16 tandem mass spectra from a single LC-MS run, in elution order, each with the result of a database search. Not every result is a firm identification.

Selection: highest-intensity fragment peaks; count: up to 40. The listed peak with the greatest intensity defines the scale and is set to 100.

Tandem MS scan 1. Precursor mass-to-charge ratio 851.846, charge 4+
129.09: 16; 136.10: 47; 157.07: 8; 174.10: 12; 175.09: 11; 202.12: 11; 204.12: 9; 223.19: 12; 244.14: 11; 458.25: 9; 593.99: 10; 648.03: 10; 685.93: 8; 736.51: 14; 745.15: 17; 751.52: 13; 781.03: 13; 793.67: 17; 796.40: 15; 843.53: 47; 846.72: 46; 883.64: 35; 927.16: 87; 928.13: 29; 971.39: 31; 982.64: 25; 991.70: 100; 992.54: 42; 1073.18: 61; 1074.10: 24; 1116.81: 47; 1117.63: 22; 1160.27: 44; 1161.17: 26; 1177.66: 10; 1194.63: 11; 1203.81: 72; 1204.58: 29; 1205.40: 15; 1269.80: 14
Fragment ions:
  244.14 y2
  971.39 y8
  883.64 y14^2
  927.16 y15^2
  991.70 y16^2
  1073.18 y17^2
  1116.81 y18^2
  1160.27 y19^2
  1203.81 y20^2
  846.72 y21^3
  202.12 b2
  593.99 b5
  796.40 b7
  129.09 y1-18
  982.64 y16-18^2
  1194.63 y20-18^2
  174.10 a2
  136.10 Imm-Y
Leading candidate: NSYNDSDAMSSSYESYDEEEEEEKGRQPK selected as M+1
Estimated probability: 0.45
Alternatives: NSYNDSDAMSSSYESYDEEEEEEKGRQ(+0.98)PK (prob. 0.30)

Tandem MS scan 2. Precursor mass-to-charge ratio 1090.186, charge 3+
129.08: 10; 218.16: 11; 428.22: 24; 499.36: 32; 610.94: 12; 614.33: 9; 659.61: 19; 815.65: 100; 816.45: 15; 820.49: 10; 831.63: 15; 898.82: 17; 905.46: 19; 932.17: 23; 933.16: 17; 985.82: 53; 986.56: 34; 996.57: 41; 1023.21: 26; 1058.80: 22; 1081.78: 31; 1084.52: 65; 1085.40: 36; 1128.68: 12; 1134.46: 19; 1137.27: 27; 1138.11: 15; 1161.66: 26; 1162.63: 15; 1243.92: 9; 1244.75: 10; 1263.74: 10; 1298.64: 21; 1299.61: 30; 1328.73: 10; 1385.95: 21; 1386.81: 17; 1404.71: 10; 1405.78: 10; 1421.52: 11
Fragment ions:
  218.16 y2
  428.22 y4
  499.36 y5
  614.33 y6
  996.57 y10
  610.94 y12^2
  659.61 y13^2
  1404.71 y14
  831.63 y17^2
  985.82 y20^2
  1134.46 y23^2
  898.82 y27^3
  1023.21 y30^3
  1298.64 b12
  1137.27 b22^2
  1263.74 b25^2
  1385.95 b27^2
  1421.52 b28^2
  129.08 y1-18
  1299.61 y13-18
  1084.52 precursor-18^3
  1405.78 y14+i
Leading candidate: SDNEETLGRPAQPPN(+0.98)AGESPHSPGVEDAPIAK
Estimated probability: 0.60
Alternatives: SDNEETLGRPAQ(+0.98)PPNAGESPHSPGVEDAPIAK (prob. 0.10); SDN(+0.98)EETLGRPAQPPNAGESPHSPGVEDAPIAK (prob. 0.10)
Positional isomers that this scan does not fully resolve.

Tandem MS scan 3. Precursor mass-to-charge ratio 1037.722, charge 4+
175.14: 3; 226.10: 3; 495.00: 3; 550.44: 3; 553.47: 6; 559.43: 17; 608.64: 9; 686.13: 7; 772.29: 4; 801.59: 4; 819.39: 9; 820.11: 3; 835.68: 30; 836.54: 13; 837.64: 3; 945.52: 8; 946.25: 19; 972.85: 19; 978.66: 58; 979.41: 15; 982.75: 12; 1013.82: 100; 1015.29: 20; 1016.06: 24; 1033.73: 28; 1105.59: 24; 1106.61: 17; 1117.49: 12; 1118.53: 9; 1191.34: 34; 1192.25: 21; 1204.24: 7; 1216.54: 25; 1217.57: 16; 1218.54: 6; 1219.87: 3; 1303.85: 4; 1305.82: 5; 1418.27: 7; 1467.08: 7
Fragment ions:
  175.14 y1
  226.10 y3^2
  1105.59 y9
  553.47 y9^2
  686.13 y11^2
  835.68 y14^2
  1303.85 y23^2
  772.29 b8
  495.00 b10^2
  1117.49 b11
  559.43 b11^2
  1216.54 b12
  1015.29 b29^3
  945.52 y26-98^3
  1191.34 b24-98^2
  982.75 b29-98^3
  972.85 b28^3 or y26-17^3
  1106.61 y9+i
  1118.53 b11+i
  1217.57 b12+i
Leading candidate: TDRAGAEASEEVPQTS(+79.97)LSSARPGTPSDHQPQEATQFER
Estimated probability: 0.20
Alternatives: TDRAGAEASEEVPQTSLSSARPGT(+79.97)PSDHQPQEATQFER (prob. 0.20); TDRAGAEASEEVPQTSLSS(+79.97)ARPGTPSDHQPQEATQFER (prob. 0.15); TDRAGAEASEEVPQTSLS(+79.97)SARPGTPSDHQPQEATQFER (prob. 0.15)
Positional isomers that this scan does not fully resolve.

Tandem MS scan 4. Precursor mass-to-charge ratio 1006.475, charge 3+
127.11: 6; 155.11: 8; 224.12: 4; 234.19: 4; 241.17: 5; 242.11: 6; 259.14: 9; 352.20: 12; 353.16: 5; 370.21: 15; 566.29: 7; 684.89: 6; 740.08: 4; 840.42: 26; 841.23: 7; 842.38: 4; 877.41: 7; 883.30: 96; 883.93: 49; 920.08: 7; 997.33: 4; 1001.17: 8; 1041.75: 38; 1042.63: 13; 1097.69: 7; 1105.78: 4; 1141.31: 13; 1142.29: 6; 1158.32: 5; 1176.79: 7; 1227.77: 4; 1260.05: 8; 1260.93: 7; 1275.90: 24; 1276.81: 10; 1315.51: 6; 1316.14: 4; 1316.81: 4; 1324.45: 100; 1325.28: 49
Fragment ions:
  234.19 y2
  1041.75 y19^2
  1105.78 y20^2
  1141.31 y21^2
  1275.90 y24^2
  1324.45 y25^2
  883.30 y25^3
  155.11 b2
  242.11 b3
  370.21 b4
  224.12 b3-18
  352.20 b4-18
  127.11 a2
Leading candidate: GPSQPPTAAQPSGPVNMEETRPEGGYFSK selected as M+1
Estimated probability: 0.35
Alternatives: none

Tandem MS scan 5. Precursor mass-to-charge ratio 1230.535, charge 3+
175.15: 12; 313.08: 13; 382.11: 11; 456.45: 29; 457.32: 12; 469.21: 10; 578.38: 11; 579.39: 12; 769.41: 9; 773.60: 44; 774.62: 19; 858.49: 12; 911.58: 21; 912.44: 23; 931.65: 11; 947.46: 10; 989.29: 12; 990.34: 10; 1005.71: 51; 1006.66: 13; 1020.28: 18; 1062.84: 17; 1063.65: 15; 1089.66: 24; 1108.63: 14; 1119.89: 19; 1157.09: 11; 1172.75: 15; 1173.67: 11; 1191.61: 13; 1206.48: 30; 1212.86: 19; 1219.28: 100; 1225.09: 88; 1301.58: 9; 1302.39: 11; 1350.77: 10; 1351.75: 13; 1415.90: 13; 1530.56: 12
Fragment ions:
  175.15 y1
  578.38 y5
  911.58 y8
  456.45 y8^2
  773.60 y14^2
  1172.75 y22^2
  1350.77 y25^2
  989.29 b10
  313.08 b4-17
  1005.71 b20-18^2
  1062.84 y20^2 or y29^3
Leading candidate: QGSGSSQPMEVQEGYGFGSDDPYSSAEPHVSGMKR selected as M+1
Estimated probability: 0.40
Alternatives: QGSGSSQPMEVQ(+0.98)EGYGFGSDDPYSSAEPHVSGMKR (prob. 0.05)
The extra dalton could be deamidation or an isotope peak.

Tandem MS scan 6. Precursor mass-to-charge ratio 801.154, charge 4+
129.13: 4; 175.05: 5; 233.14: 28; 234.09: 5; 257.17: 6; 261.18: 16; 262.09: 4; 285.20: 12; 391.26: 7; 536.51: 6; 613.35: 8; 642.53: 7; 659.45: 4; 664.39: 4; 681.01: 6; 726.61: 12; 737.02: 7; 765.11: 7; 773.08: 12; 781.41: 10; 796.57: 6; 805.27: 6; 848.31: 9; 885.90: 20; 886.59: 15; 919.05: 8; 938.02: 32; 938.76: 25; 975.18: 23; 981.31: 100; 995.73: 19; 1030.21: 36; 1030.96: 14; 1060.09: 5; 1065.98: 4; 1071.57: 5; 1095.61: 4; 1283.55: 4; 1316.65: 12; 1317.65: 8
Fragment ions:
  175.05 y1
  613.35 y5
  1071.57 y9
  536.51 y9^2
  1283.55 y11
  642.53 y11^2
  726.61 y13^2
  995.73 y18^2
  805.27 y22^3
  848.31 y23^3
  885.90 y24^3
  919.05 y25^3
  938.02 y26^3
  981.31 y27^3
  1030.21 y28^3
  261.18 b2
  659.45 b6
  773.08 b21^3
  781.41 y14-18^2
  233.14 a2
  975.18 y27-18^3 or y27-17^3
  796.57 precursor-18^4
Leading candidate: IFEGVLESHAKPESPKPAPDWGSQGPFHR selected as M+1
Estimated probability: 0.90
Alternatives: none
Calculated mass: 3199.5839 Da
Share of listed intensity explained: 72%
Residues the ladder does not order: S8-K11, P12-K16, P17-A18, P19-D20, G22-Q24, G25-H28

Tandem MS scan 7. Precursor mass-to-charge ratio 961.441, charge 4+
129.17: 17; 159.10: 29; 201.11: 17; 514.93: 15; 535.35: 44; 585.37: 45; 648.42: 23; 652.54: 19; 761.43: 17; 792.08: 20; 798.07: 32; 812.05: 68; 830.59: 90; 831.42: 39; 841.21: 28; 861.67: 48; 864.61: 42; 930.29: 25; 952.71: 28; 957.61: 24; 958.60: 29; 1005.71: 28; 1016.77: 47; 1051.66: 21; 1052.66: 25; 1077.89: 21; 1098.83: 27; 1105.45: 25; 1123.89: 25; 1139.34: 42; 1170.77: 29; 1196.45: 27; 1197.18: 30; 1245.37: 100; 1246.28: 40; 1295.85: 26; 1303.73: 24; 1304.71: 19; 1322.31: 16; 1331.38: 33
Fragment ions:
  841.21 y16^2
  1016.77 y19^2
  1139.34 y22^2
  1245.37 y24^2
  830.59 y24^3
  1295.85 y25^2
  1331.38 y26^2
  159.10 b2
  535.35 b10^2
  129.17 y1-18
  585.37 y6-17
  1322.31 y26-18^2
  798.07 y23^3 or y24-98^3
Leading candidate: SASSYSDIEEIATPDSSAPSS(+79.97)PKLQHGSTETASPSIK
Estimated probability: 0.40
Alternatives: SASSYSDIEEIATPDSSAPSSPKLQHGSTETAS(+79.97)PSIK (prob. 0.25); SASSYSDIEEIATPDSSAPS(+79.97)SPKLQHGSTETASPSIK (prob. 0.10); SASSYSDIEEIATPDSSAPSSPKLQHGSTETASPS(+79.97)IK (prob. 0.05)
Positional isomers that this scan does not fully resolve.

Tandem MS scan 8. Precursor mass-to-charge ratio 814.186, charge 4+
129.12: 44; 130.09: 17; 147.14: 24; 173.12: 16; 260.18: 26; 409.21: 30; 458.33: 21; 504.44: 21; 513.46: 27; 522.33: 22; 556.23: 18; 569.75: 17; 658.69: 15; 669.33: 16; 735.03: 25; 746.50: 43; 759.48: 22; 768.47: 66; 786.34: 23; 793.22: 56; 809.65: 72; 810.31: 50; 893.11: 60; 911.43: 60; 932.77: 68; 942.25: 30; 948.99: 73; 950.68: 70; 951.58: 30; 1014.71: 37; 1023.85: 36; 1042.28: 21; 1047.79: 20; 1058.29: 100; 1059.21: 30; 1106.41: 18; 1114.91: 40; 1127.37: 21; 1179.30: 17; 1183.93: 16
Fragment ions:
  147.14 y1
  260.18 y2
  458.33 y4
  759.48 y7
  793.22 y15^2
  893.11 y17^2
  950.68 y18^2
  1014.71 y19^2
  1058.29 y20^2
  1114.91 y21^2
  1179.30 y22^2
  911.43 y25^3
  948.99 y26^3
  1023.85 y28^3
  409.21 b4
  522.33 b5
  669.33 b6
  768.47 b7
  513.46 b9^2
  569.75 b10^2
  735.03 b13^2
  1127.37 b21^2
  1183.93 b22^2
  932.77 b26^3
  129.12 y1-18
  504.44 b9-18^2 or b5-18
  809.65 precursor-18^4
Leading candidate: LASHIFVKEISQDSLAARDGNIQEGDVVLK selected as M+1
Estimated probability: 0.85
Alternatives: none
Calculated mass: 3251.7150 Da
Share of listed intensity explained: 77%
Residues the ladder does not order: L1-A2, S3-H4, S14-L15, A16-N21, E24-D26

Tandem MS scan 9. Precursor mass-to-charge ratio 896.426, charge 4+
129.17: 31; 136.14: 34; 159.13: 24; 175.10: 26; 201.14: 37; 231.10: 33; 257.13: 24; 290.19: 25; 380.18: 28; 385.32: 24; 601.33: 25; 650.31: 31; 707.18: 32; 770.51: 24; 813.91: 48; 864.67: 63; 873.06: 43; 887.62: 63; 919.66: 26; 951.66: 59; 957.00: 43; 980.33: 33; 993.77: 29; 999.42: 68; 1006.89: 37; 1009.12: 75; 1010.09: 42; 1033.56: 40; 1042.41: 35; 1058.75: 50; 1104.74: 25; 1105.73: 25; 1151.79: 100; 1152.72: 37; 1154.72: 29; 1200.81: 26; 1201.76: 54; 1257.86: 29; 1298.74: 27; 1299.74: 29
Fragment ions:
  175.10 y1
  290.19 y2
  770.51 y6
  1009.12 y19^2
  1058.75 y20^2
  1257.86 y23^2
  201.14 b2
  1105.73 b20^2
  919.66 y25^3 or b16^2
  1151.79 y21^2 or y31^3
  1200.81 y22^2 or y10
  159.13 Imm-W
Leading candidate: EAIQQQQNQLVWVSEGKADGATSDDLDLHDDR selected as M+1
Estimated probability: 0.85
Alternatives: none
Calculated mass: 3580.6666 Da
Share of listed intensity explained: 31%
Residues the ladder does not order: E1-A2, I3-Q9, L10-W12, S14-G20, A21-L26, D27-D30

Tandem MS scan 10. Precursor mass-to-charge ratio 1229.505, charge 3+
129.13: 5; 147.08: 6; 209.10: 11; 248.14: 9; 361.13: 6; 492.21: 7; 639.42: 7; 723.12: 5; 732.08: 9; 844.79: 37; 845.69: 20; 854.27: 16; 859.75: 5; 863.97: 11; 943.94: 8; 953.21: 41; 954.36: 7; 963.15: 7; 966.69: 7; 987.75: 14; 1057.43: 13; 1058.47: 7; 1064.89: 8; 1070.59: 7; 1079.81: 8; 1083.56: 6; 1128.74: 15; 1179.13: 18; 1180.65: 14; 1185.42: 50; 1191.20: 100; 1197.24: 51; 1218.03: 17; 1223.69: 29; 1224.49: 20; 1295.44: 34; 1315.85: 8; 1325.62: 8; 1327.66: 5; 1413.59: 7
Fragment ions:
  147.08 y1
  248.14 y2
  361.13 y3
  492.21 y4
  639.42 y5
  1325.62 y12
  732.08 y13^2
  953.21 y17^2
  1128.74 y20^2
  1179.13 y21^2
  1315.85 y24^2
  209.10 b2
  1057.43 b9
  129.13 y1-18
  943.94 y17-18^2
  844.79 y24-98^3
  1413.59 b13-18
  987.75 y18-98^2 or b27-17^3
  1079.81 y19^2 or y20-98^2
  1197.24 precursor-98^3
  1058.47 b9+i
Leading candidate: HANMNMNEDGESTPSS(+79.97)PSEEHTATDNIAFMITK
Estimated probability: 0.75
Alternatives: HANMNMNEDGESTPS(+79.97)SPSEEHTATDNIAFMITK (prob. 0.10); HANMNMNEDGEST(+79.97)PSSPSEEHTATDNIAFMITK (prob. 0.05)
Positional isomers that this scan does not fully resolve.

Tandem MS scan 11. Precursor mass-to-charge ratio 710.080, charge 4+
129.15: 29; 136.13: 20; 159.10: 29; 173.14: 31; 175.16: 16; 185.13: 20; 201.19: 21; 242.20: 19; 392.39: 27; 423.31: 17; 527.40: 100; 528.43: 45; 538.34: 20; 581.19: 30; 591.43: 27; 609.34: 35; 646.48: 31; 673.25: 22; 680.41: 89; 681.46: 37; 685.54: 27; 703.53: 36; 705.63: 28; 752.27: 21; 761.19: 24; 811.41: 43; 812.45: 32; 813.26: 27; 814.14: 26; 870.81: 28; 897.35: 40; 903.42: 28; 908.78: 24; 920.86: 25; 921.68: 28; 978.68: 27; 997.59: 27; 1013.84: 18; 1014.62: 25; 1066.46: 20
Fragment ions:
  646.48 y7
  392.39 y8^2
  870.81 y17^2
  173.14 b2
  423.31 b4
  538.34 b5
  609.34 b6
  680.41 b7
  685.54 b14^2
  129.15 y1-18
  201.19 y2-17
  591.43 b6-18
  705.63 precursor-18^4
  681.46 b7+i
Leading candidate: TALHDAAM(+15.99)AD(-18.01)CPSSIQLLCDHGASVNAK
Estimated probability: 0.10
Alternatives: TALHDAAM(+15.99)ADCPSS(-18.01)IQLLCDHGASVNAK (prob. 0.10); TALHDAAM(+15.99)ADCPS(-18.01)SIQLLCDHGASVNAK (prob. 0.10); TALHDAAM(+15.99)ADCPSSIQLLCD(-18.01)HGASVNAK (prob. 0.05)
Positional isomers that this scan does not fully resolve.

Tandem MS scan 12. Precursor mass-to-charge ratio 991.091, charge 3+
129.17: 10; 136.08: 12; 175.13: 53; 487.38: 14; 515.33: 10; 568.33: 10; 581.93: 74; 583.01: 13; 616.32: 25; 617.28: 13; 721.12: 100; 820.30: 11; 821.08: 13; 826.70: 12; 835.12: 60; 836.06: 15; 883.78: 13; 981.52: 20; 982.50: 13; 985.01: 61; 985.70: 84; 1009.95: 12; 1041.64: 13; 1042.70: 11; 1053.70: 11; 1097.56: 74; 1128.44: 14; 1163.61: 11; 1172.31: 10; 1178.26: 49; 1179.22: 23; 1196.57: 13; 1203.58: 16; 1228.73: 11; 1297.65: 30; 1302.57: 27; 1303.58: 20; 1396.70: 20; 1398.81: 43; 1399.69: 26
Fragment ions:
  175.13 y1
  616.32 y4
  835.12 y12^2
  1009.95 y15^2
  1053.70 y16^2
  515.33 b5
  1302.57 b12
  1178.26 b20^2
  1398.81 b23^2
  129.17 a1
  487.38 a5
  1163.61 y8 or y18^2
  985.01 precursor-18^3
  136.08 Imm-Y
  1303.58 b12+i
Leading candidate: RSAAEMYGSSFDLDYDFQ(+0.98)RDYYDR
Estimated probability: 0.30
Alternatives: none

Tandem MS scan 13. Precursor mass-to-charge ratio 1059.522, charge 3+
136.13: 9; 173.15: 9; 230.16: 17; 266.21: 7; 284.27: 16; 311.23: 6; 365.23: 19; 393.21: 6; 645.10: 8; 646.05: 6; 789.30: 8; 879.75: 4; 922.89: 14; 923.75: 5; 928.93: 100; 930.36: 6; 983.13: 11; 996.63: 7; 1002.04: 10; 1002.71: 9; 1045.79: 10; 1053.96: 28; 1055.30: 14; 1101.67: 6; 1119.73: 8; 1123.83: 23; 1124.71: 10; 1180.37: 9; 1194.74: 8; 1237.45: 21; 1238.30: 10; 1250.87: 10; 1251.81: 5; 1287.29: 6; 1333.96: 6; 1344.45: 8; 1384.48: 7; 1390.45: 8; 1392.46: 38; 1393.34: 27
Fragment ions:
  284.27 y2
  1101.67 y10
  1055.30 y18^2
  1123.83 y19^2
  1180.37 y20^2
  1237.45 y21^2
  1392.46 y24^2
  928.93 y24^3
  983.13 y25^3
  1002.04 y26^3
  173.15 b2
  230.16 b3
  393.21 b4
  930.36 b9
  1333.96 b24^2
  1390.45 b25^2
  266.21 y2-18
  365.23 a4
  922.89 y24-18^3 or y24-17^3
  136.13 Imm-Y
Leading candidate: TAGYPNVNIHNFTTSWRDGMAFNALIHK selected as M+1
Estimated probability: 0.20
Alternatives: TAGYPNVNIHN(+0.98)FTTSWRDGMAFNALIHK (prob. 0.10)

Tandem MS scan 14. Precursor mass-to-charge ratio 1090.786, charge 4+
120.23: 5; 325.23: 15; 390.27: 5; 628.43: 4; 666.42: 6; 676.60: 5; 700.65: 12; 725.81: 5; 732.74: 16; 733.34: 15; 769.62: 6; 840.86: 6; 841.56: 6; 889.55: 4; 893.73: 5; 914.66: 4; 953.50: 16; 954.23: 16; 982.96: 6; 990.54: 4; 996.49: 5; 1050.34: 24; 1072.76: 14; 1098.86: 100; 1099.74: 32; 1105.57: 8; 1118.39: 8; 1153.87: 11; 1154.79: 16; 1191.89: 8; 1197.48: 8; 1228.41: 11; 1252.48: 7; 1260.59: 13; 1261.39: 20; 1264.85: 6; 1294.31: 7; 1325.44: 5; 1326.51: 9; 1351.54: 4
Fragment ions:
  953.50 y18^2
  1050.34 y20^2
  1098.86 y21^2
  733.34 y21^3
  1261.39 y24^2
  390.27 b3
  1252.48 b11
  1228.41 b22^2
  889.55 b8-18
Leading candidate: FQNSSVEDDDDVVFIEPVQPPPSSAPLVADQ(+0.98)RPITFTSSK
Estimated probability: 0.65
Alternatives: FQNSSVEDDDDVVFIEPVQPPPSSAPLVADQRPITFTSSK selected as M+1 (prob. 0.05)
The extra dalton could be deamidation or an isotope peak.

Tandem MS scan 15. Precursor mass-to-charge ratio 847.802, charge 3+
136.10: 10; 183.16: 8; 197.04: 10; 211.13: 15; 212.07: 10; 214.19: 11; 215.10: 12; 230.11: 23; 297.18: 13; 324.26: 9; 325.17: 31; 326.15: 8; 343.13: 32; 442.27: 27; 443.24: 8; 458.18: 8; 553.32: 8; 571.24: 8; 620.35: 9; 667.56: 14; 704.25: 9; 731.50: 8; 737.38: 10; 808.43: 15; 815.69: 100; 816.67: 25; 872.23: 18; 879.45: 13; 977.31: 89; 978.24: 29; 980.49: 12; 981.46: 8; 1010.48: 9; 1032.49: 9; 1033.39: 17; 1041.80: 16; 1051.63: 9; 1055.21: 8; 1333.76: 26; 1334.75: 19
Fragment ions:
  872.23 y14^2
  230.11 b2
  343.13 b3
  442.27 b4
  980.49 b17^2
  325.17 b3-18
  808.43 y13^2 or b14^2
  136.10 Imm-Y
  443.24 b4+i
Leading candidate: KTLVIIEKTYSLLLDVEDYER selected as M+1
Estimated probability: 0.45
Alternatives: ITKVLNMKPPEILSMIEEAAGTR (prob. 0.05)
Another sequence also explains some of the peaks.

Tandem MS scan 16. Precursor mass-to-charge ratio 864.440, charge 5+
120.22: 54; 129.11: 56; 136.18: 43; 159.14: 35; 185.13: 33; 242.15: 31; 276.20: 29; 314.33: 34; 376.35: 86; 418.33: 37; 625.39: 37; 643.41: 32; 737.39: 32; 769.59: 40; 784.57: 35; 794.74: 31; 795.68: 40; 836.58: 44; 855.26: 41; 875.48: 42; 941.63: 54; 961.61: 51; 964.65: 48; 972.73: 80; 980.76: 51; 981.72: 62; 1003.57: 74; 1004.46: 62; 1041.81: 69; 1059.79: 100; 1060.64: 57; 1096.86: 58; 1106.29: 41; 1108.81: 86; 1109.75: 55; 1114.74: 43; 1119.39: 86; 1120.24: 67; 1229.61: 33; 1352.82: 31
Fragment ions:
  418.33 y4
  769.59 y7
  784.57 y15^2
  737.39 y21^3
  1229.61 y23^2
  625.39 b6
  964.65 b9
  981.72 b18^2
  1119.39 b20^2
  129.11 y1-18
  120.22 Imm-F
Leading candidate: HISGTEPLEITCIHAEETFQVTGQQIISAAETLTLHPSSK selected as M+1
Estimated probability: 0.20
Alternatives: HISGTEPLEITCIHAEETFQVTGQQ(+0.98)IISAAETLTLHPSSK (prob. 0.20); HISGTEPLEITCIHAEETFQVTGQ(+0.98)QIISAAETLTLHPSSK (prob. 0.15)

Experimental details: This sample is of Mus musculus origin. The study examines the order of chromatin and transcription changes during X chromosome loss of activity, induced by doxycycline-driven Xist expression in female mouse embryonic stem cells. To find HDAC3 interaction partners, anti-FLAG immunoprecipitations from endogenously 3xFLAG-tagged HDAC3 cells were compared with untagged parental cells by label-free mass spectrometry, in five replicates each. Digest: trypsin. Mass spectrometer: Orbitrap Fusion. Fragmentation method: HCD. Fragments were measured at unit resolution, so match them within 0.5 m/z.